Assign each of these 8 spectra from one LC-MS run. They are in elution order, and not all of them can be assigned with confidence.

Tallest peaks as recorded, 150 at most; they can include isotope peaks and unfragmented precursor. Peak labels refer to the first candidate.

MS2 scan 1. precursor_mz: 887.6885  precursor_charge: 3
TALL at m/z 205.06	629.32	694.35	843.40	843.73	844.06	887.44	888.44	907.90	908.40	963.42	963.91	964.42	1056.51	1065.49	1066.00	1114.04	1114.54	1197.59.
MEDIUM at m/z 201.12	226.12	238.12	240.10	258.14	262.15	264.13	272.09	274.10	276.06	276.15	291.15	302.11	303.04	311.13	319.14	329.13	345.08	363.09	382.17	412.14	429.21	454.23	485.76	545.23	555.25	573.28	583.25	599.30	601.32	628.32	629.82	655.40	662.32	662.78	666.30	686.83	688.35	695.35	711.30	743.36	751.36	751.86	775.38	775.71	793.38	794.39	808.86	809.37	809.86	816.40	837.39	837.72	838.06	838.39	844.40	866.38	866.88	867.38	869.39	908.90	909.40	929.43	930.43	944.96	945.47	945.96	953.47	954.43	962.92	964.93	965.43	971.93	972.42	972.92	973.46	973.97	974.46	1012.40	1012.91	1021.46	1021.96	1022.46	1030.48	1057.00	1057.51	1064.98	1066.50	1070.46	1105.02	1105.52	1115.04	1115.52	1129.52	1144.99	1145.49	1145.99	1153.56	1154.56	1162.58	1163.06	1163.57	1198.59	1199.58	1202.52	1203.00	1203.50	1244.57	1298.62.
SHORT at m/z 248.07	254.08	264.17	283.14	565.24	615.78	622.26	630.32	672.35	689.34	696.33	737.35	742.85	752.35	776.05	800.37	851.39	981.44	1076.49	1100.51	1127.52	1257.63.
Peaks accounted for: 264.17 y4 2+, 655.40 y5 +Q, 485.76 y7 2+ +WE, 1257.63 y10 +SAE, 629.32 y10 2+, 686.83 y11 2+ +D, 751.36 y12 2+ +E, 808.86 y13 2+ +D, 866.38 y14 2+ +D, 907.90 y15-H3PO4 2+, 971.93 y16-H3PO4 2+, 1012.40 y16-NH3 2+, 1021.46 y17-H3PO4 2+, 1064.98 y18-H3PO4 2+, 1144.99 y19-H3PO4 2+, 345.08 int. DC[Carbamidomethyl]S-H2O, 363.09 int. DC[Carbamidomethyl]S, 454.23 int. EQPV, 629.82 y10 2+ 13C, 630.32 y10 2+ 13C2, 751.86 y12 2+ 13C, 809.37 y13 2+ 13C, 866.88 y14 2+ 13C, 867.38 y14 2+ 13C2, 908.40 y15-H3PO4 2+ 13C, 908.90 y15-H3PO4 2+ 13C2, 909.40 y15-H3PO4 2+ 13C3, 972.42 y16-H3PO4 2+ 13C, 972.92 y16-H3PO4 2+ 13C2, 1021.96 y17-H3PO4 2+ 13C, 1022.46 y17-H3PO4 2+ 13C2, 1065.49 y18-H3PO4 2+ 13C, 1066.00 y18-H3PO4 2+ 13C2, 1066.50 y18-H3PO4 2+ 13C3, 1145.49 y19-H3PO4 2+ 13C, 1145.99 y19-H3PO4 2+ 13C2
Call: SADC[Carbamidomethyl]SVQT[Phospho]DDEDSAEWEQPVRR at M+1
How sure: high
Competing matches: nothing close
Molecular formula: C103H159N32O47PS | Cleavages seen: 8 of 21

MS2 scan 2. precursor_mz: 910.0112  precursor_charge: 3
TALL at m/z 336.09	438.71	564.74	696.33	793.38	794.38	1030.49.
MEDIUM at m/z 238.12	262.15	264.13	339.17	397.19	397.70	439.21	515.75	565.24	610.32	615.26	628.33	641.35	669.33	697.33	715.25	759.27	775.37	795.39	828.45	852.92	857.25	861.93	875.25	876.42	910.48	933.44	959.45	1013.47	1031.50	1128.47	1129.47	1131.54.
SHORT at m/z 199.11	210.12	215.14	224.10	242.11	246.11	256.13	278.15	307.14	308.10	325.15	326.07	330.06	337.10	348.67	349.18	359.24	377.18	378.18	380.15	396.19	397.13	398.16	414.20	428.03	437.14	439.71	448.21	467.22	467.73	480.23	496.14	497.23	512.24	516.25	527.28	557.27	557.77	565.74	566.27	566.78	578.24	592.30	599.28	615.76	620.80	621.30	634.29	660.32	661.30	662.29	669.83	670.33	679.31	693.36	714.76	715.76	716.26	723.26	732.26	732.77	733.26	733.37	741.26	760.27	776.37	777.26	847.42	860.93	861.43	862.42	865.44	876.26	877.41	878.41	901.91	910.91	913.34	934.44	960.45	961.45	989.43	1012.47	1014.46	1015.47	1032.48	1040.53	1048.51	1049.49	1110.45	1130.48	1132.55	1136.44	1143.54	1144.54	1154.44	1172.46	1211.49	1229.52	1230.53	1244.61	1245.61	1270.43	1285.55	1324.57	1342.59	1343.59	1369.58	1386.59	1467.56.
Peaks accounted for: 262.15 y2 +SR, 349.18 y3 +S, 512.24 y4 +Y, 599.28 y5 +S, 696.33 y6 +P, 348.67 y6 2+, 793.38 y7 +P, 397.19 y7 2+, 1128.47 y10 +PGT[Phospho], 564.74 y10 2+, 1229.52 y11 +T, 615.26 y11 2+, 1342.59 y12 +I, 246.11 b3 +SGT, 775.37 y7-H2O, 876.42 y8-H3PO4, 438.71 y8-H3PO4 2+, 933.44 y9-H3PO4, 467.22 y9-H3PO4 2+, 1030.49 y10-H3PO4, 1110.45 y10-H2O, 515.75 y10-H3PO4 2+, 1131.54 y11-H3PO4, 566.27 y11-H3PO4 2+, 1244.61 y12-H3PO4, 496.14 b5-H3PO4, 875.25 b8-H3PO4, 199.11 int. PT, 215.14 int. IT, 224.10 int. PGS-H2O, 238.12 int. TPG-H2O, 242.11 int. PGS, 256.13 int. TPG, 326.07 int. GTS[Phospho], 336.09 int. T[Phospho]PG, 414.20 int. PGSTA, 437.14 int. TT[Phospho]PG, 527.28 int. PGSTAI, 337.10 int. T[Phospho]PG 13C, 397.70 y7 2+ 13C, 439.21 y8-H3PO4 2+ 13C, 439.71 y8-H3PO4 2+ 13C2, 467.73 y9-H3PO4 2+ 13C, 516.25 y10-H3PO4 2+ 13C, 565.24 y10 2+ 13C, 565.74 y10 2+ 13C2, 566.78 y11-H3PO4 2+ 13C, 615.76 y11 2+ 13C, 697.33 y6 13C, 776.37 y7-H2O 13C, 794.38 y7 13C, 795.39 y7 13C2, 876.26 b8-H3PO4 13C, 877.41 y8-H3PO4 13C, 934.44 y9-H3PO4 13C, 1031.50 y10-H3PO4 13C, 1129.47 y10 13C, 1130.48 y10 13C2, 1132.55 y11-H3PO4 13C, 1230.53 y11 13C, 1245.61 y12-H3PO4 13C, 1343.59 y12 13C
Call: SGTS[Phospho]T[Phospho]PTT[Phospho]PGSTAITPGT[Phospho]PPSYSSR
How sure: low
Competing matches: SGTS[Phospho]T[Phospho]PT[Phospho]TPGSTAITPGT[Phospho]PPSYSSR [very low]; S[Phospho]GTST[Phospho]PTT[Phospho]PGSTAITPGT[Phospho]PPSYSSR [very low]; S[Phospho]GTS[Phospho]TPTT[Phospho]PGSTAITPGT[Phospho]PPSYSSR [very low]
Localization is not certain.

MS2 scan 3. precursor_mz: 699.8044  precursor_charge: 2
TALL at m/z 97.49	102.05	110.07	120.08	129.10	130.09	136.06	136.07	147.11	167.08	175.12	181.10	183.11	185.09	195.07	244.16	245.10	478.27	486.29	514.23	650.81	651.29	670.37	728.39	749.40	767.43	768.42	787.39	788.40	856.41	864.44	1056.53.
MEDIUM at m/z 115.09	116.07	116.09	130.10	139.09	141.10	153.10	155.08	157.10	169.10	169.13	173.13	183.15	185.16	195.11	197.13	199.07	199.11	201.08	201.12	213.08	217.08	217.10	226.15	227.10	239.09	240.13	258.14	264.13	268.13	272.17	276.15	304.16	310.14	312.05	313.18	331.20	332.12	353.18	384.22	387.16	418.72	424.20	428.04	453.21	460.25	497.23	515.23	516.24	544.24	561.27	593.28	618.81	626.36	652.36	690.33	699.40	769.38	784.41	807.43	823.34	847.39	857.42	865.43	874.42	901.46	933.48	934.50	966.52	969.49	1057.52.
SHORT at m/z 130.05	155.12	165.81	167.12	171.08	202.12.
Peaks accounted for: 147.11 y1 +K, 244.16 y2 +P, 331.20 y3 +S, 478.27 y4 +F, 593.28 y5 +D, 690.33 y6 +P, 787.39 y7 +P, 245.10 b2 +PM[Oxidation], 332.12 b3 +S, 129.10 y1-H2O, 130.09 y1-NH3, 226.15 y2-H2O, 313.18 y3-H2O, 460.25 y4-H2O, 769.38 y7-H2O, 856.41 y8-H3PO4, 969.49 y9-H3PO4, 1056.53 y10-H3PO4, 181.10 b2-CH4SO, 268.13 b3-CH4SO, 514.23 b5-H3PO4, 217.10 a2, 650.81 parent-H3PO4 2+, 310.14 int. PPD, 544.24 int. PPDFS, 120.08 imm F, 130.10 y1-H2O 13C, 515.23 b5-H3PO4 13C, 788.40 y7 13C, 1057.52 y10-H3PO4 13C
Call: PM[Oxidation]SIS[Phospho]PPDFSPK
How sure: fairly high
Competing matches: nothing close
Molecular formula: C59H92N13O22PS | Cleavages seen: 9 of 11

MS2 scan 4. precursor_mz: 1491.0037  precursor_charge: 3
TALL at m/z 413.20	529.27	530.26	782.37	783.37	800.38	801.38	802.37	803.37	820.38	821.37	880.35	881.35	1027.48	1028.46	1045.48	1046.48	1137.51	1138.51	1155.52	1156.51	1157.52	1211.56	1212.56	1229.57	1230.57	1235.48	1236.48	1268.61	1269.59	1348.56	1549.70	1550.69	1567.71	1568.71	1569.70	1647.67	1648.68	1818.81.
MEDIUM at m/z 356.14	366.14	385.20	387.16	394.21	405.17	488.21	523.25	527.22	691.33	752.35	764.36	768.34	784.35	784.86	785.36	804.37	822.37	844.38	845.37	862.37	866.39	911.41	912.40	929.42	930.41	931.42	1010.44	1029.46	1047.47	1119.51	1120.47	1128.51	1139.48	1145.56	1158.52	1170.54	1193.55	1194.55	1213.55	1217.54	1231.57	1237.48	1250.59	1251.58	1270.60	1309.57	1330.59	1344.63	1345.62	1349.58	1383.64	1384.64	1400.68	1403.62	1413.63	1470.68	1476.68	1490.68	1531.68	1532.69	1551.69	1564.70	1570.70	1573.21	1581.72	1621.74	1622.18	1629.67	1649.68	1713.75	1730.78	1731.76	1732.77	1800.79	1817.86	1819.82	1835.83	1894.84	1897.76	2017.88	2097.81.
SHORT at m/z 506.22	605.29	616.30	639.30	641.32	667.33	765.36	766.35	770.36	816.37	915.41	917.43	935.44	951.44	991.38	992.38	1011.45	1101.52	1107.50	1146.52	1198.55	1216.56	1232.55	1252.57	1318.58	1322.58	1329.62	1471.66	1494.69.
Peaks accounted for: 529.27 y4, 616.30 y5 +S, 800.38 y7 +PS, 929.42 y8 +E, 1155.52 y10 +PE, 1268.61 y11 +L, 1383.64 y12 +D, 1567.71 y14 +PS, 784.35 y14 2+, 1730.78 y15 +Y, 405.17 b3 +EFQ, 506.22 b4 +T, 691.33 b6 +GK, 820.38 b7 +E, 917.43 b8 +P, 1045.48 b9 +Q, 523.25 b9 2+, 1229.57 b11 +PS, 1494.69 b14 +PPA, 1120.47 b20 2+, 782.37 y7-H2O, 911.41 y8-H2O, 912.40 y8-NH3, 1137.51 y10-H2O, 1250.59 y11-H2O, 1251.58 y11-NH3, 1549.70 y14-H2O, 1713.75 y15-NH3, 1800.79 y16-NH3, 1107.50 y20-NH3 2+, 1232.55 y22-NH3 2+, 387.16 b3-H2O, 488.21 b4-H2O, 802.37 b7-H2O, 1027.48 b9-H2O, 1028.46 b9-NH3, 1211.56 b11-H2O, 1212.56 b11-NH3, 1476.68 b14-H2O, 1318.58 b24-NH3 2+, 356.14 int. PEE, 394.21 int. PPAQ, 413.20 int. PSDL, 783.37 y7-H2O 13C, 784.86 y14 2+ 13C, 785.36 y14 2+ 13C2, 803.37 b7-H2O 13C, 804.37 b7-H2O 13C2, 1029.46 b9-NH3 13C, 1046.48 b9 13C, 1138.51 y10-H2O 13C, 1230.57 b11 13C, 1231.57 b11 13C2, 1384.64 y12 13C, 1568.71 y14 13C, 1569.70 y14 13C2, 1570.70 y14 13C3
Call: EFQTGKEPQPSPPAQET[Phospho]GYSTLAQSYPSDLPEEPSSPQER at M+1
How sure: very low
Competing matches: EFQTGKEPQPSPPAQETGYS[Phospho]TLAQSYPSDLPEEPSSPQER at M+1 [very low]; EFQTGKEPQPSPPAQETGYSTLAQS[Phospho]YPSDLPEEPSSPQER at M+1 [very low]; EFQTGKEPQPSPPAQETGYST[Phospho]LAQSYPSDLPEEPSSPQER at M+1 [very low]
Localization is not certain.

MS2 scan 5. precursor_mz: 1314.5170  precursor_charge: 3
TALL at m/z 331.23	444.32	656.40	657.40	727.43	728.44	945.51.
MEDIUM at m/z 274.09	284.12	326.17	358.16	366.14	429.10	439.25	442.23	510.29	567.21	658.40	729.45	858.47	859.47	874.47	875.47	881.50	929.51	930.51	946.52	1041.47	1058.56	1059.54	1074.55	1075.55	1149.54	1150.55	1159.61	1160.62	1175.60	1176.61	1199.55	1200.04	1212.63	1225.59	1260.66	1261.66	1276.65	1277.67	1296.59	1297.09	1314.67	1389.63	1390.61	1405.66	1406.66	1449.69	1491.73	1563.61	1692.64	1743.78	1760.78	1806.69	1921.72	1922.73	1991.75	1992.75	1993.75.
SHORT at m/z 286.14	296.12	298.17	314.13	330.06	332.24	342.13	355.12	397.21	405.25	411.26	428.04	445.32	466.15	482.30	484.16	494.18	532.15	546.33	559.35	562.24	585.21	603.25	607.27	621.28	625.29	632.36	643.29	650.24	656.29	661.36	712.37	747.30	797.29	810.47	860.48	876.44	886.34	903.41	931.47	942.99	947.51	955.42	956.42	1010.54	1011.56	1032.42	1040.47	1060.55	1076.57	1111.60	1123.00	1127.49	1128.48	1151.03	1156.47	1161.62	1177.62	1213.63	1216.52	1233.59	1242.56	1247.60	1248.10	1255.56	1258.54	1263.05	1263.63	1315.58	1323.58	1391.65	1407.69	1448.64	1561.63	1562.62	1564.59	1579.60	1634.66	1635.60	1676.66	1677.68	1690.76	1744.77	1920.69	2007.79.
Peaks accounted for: 331.23 y3 +LAK, 444.32 y4 +I, 559.35 y5 +D, 656.40 y6 +P, 727.43 y7 +A, 874.47 y8 +M[Oxidation], 945.51 y9 +A, 1074.55 y10 +E, 1175.60 y11 +T, 1276.65 y12 +T, 358.16 b3 +IDE, 643.29 b6 +PST, 903.41 b8 +PY, 1040.47 b9 +H, 1127.49 b10 +S, 1258.54 b11 +M, 1561.63 b14 +MGD, 1676.66 b15 +D, 1991.75 b18 +EDA, 810.47 y8-CH4SO, 881.50 y9-CH4SO, 1111.60 y11-CH4SO, 625.29 b6-H2O, 284.12 int. APD, 286.14 int. PST, 296.12 int. EPS-H2O, 314.13 int. EPS, 326.17 int. PDI, 342.13 int. DEP, 397.21 int. APDI, 439.25 int. PDIL, 510.29 int. PDILA, 332.24 y3 13C, 445.32 y4 13C, 657.40 y6 13C, 658.40 y6 13C2, 728.44 y7 13C, 729.45 y7 13C2, 946.52 y9 13C, 1041.47 b9 13C, 1075.55 y10 13C, 1176.61 y11 13C, 1177.62 y11 13C2, 1562.62 b14 13C, 1992.75 b18 13C, 1993.75 b18 13C2
Call: IDEPSTPYHSMMGDDEDAC[Carbamidomethyl]S[Phospho]DTETTEAM[Oxidation]APDILAK at M+2
How sure: medium
Competing matches: IDEPSTPYHSMMGDDEDAC[Carbamidomethyl]SDT[Phospho]ETTEAM[Oxidation]APDILAK at M+2 [very low]
Localization is not certain.

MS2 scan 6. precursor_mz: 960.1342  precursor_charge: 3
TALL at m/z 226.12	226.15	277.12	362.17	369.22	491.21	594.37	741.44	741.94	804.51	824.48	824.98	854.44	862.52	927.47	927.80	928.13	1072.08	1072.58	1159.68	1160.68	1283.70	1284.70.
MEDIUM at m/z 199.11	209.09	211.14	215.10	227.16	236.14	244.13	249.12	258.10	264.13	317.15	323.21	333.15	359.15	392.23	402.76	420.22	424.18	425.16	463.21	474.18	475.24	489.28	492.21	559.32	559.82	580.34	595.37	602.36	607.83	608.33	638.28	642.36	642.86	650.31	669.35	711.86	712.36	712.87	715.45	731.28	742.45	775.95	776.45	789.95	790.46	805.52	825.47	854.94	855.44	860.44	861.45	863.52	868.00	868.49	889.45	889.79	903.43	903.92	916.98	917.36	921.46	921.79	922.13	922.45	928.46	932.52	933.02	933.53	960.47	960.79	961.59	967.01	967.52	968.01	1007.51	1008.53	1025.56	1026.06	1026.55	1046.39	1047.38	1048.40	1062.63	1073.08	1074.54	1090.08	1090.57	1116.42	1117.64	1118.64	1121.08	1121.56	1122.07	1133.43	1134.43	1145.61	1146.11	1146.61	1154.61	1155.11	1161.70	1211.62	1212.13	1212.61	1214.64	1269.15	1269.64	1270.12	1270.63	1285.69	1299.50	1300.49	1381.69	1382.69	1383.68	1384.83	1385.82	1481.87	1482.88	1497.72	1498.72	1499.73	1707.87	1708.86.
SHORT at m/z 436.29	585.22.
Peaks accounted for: 369.22 y3 +PPR, 594.37 y5 +PK, 804.51 y7 +PL, 402.76 y7 2+, 1117.64 y10 +PSE, 559.32 y10 2+, 1381.69 y12 +PS[Phospho], 903.43 y16 2+, 1121.08 y20 2+, 215.10 b2 +DV, 362.17 b3 +F, 491.21 b4 +E, 638.28 b5 +F, 1497.72 b13, 1283.70 y12-H3PO4, 642.36 y12-H3PO4 2+, 1707.87 y16-H3PO4, 854.44 y16-H3PO4 2+, 967.01 y18-H3PO4 2+, 1072.08 y20-H3PO4 2+, 1145.61 y21-H3PO4 2+, 463.21 a4, 927.47 parent-H3PO4 3+, 323.21 int. PKP, 425.16 int. PPDD, 436.29 int. PLPK, 650.31 int. PKPPDD, 492.21 b4 13C, 559.82 y10 2+ 13C, 595.37 y5 13C, 642.86 y12-H3PO4 2+ 13C, 854.94 y16-H3PO4 2+ 13C, 855.44 y16-H3PO4 2+ 13C2, 903.92 y16 2+ 13C, 967.52 y18-H3PO4 2+ 13C, 1072.58 y20-H3PO4 2+ 13C, 1073.08 y20-H3PO4 2+ 13C2, 1118.64 y10 13C, 1146.11 y21-H3PO4 2+ 13C, 1146.61 y21-H3PO4 2+ 13C2, 1284.70 y12-H3PO4 13C, 1382.69 y12 13C, 1498.72 b13 13C, 1499.73 b13 13C2, 1708.86 y16-H3PO4 13C
Call: DVFEFPLPKPPDDPS[Phospho]PSEPLPKPPR
How sure: fairly high
Competing matches: nothing close
Molecular formula: C131H197N30O41P | Cleavages seen: 10 of 24
Looks chimeric with: DKDDQEWESPS[Phospho]PPKPTVFISGVIAR, 3+, precursor 960.13. Ions: 244.13 b2, 359.15 b3, 474.18 b4, 602.36 y6, 862.52 y8, 917.36 b7, 1062.63 y10, 1133.43 b9, 1159.68 y11, 1384.83 y13, 1481.87 y14

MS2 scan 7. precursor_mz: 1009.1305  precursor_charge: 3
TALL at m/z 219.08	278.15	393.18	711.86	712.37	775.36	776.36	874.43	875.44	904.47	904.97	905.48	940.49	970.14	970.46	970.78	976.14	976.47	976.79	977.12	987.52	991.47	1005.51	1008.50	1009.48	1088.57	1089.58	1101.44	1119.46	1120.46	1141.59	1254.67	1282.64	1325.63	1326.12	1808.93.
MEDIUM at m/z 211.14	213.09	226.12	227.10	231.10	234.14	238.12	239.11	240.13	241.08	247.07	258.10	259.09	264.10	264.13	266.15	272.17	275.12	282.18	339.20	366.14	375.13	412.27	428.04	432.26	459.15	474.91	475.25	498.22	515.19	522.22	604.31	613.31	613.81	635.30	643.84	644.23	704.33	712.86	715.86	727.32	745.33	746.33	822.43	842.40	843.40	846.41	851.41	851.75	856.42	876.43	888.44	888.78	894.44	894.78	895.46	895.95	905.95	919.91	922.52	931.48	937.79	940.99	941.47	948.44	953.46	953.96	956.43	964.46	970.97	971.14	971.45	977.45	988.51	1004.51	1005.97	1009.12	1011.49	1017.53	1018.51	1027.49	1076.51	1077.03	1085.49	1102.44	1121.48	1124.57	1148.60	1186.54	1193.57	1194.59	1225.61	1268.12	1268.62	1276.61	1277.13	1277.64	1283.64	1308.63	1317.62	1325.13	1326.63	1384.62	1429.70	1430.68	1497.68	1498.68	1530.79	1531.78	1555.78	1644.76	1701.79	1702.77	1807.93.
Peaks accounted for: 278.15 y2 +MK, 393.18 y3 +D, 522.22 y4 +E, 635.30 y5 +L, 1085.49 y9, 1186.54 y10 +T, 856.42 y15 2+, 953.46 y17 2+ +PP, 1325.63 y24 2+, 247.07 b2 +DM, 375.13 b3 +Q, 1119.46 b10, 1384.62 b13 +PPA, 1497.68 b14 +L, 1644.76 b15 +F, 1701.79 b16 +G, 919.91 b17 2+ +H, 1076.51 b20 2+ +TLV, 704.33 y6-H3PO4, 775.36 y7-H3PO4, 874.43 y8-H3PO4, 987.52 y9-H3PO4, 1088.57 y10-H3PO4, 1225.61 y11-H3PO4, 613.31 y11-H3PO4 2+, 1282.64 y12-H3PO4, 1429.70 y13-H3PO4, 1807.93 y17-H3PO4, 904.47 y17-H3PO4 2+, 1276.61 y24-H3PO4 2+, 515.19 b5-H2O, 644.23 b6-H2O, 1101.44 b10-H2O, 842.40 b16-H2O 2+, 1325.13 b25-H3PO4 2+, 219.08 a2, 976.14 parent-H3PO4 3+, 213.09 int. TE-H2O, 231.10 int. TE, 239.11 int. HT, 241.08 int. EE-H2O, 259.09 int. EE, 266.15 int. APP, 282.18 int. PAL, 613.81 y11-H3PO4 2+ 13C, 776.36 y7-H3PO4 13C, 875.44 y8-H3PO4 13C, 904.97 y17-H3PO4 2+ 13C, 905.48 y17-H3PO4 2+ 13C2, 953.96 y17 2+ 13C, 988.51 y9-H3PO4 13C, 1089.58 y10-H3PO4 13C, 1102.44 b10-H2O 13C, 1120.46 b10 13C, 1283.64 y12-H3PO4 13C, 1498.68 b14 13C, 1808.93 y17-H3PO4 13C
Call: DMQGTEEEKAPPALFGHTLVAS[Phospho]LEDMK at M+1
How sure: high
Competing matches: nothing close
Molecular formula: C127H203N32O47PS2 | Cleavages seen: 15 of 26

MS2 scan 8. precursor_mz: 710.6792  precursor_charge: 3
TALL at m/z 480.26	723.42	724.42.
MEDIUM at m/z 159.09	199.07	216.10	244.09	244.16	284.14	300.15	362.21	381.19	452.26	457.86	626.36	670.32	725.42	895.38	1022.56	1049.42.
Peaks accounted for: 244.16 y2 +PK, 626.36 y5 +PWV, 723.42 y6 +P, 362.21 y6 2+, 1022.56 y9 +ADI, 244.09 b2 +NE, 895.38 b8-H3PO4, 216.10 a2, 284.14 int. PW, 300.15 int. LAD, 381.19 int. PPW, 480.26 int. PPWV, 670.32 int. PSWLAD, 159.09 imm W, 724.42 y6 13C, 725.42 y6 13C2
Call: NEPTT[Phospho]PSWLADIPPWVPK at M+2
How sure: low
Competing matches: NEPTTPS[Phospho]WLADIPPWVPK at M+2 [very low]; NEPT[Phospho]TPSWLADIPPWVPK at M+2 [very low]
Localization is not certain.

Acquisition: Organisms in this study: Macaca mulatta and Rattus norvegicus. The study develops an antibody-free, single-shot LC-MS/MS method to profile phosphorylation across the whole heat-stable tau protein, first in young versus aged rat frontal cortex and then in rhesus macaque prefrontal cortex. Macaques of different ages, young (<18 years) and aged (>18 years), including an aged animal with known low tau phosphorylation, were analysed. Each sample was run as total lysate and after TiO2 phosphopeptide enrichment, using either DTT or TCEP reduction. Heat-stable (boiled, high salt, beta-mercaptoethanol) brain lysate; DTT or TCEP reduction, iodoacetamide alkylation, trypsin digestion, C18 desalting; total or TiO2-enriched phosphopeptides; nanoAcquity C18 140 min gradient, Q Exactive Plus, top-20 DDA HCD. Conditions of this sample: material: dorsolateral prefrontal cortex; time: 25.3 years of age; age group: aged; extract: heat-stable fraction, TiO2 phosphopeptide enrichment. Proteins were cut into peptides with trypsin.